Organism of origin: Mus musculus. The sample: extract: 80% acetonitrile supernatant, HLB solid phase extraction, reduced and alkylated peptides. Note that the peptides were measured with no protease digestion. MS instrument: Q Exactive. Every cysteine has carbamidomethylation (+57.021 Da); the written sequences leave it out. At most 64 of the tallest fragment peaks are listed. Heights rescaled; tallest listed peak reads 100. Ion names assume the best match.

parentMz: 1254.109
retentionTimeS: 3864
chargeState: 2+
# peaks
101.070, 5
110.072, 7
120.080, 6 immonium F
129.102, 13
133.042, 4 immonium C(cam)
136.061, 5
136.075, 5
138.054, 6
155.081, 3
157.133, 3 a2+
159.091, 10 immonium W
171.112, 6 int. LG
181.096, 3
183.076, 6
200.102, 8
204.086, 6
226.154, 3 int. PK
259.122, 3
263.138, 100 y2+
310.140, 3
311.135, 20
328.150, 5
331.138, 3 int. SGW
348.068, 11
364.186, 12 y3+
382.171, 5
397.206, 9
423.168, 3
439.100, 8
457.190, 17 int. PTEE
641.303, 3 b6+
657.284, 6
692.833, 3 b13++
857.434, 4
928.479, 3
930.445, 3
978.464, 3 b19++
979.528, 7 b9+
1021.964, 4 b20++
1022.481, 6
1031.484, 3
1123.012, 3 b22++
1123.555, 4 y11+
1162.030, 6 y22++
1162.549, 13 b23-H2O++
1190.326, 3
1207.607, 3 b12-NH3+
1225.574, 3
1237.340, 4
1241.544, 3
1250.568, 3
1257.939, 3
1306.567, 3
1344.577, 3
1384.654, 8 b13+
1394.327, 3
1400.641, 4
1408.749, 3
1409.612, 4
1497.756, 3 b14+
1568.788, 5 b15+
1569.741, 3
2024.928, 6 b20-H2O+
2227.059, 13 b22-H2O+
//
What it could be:
1) ALPTEEPKLGSTCLASGWGSTTPF: 0.90
Chemical formula: C111H171N27O37S; Calculated monoisotopic mass: 2506.2050 Da; Matched intensity: 55%; Cleavages seen: 10 of 23; Neutral mass: 2506.203 Da; Order taken from the database: A1-L2, P3-E6, P7-L9, G10-C13, S16-G19, P23-F24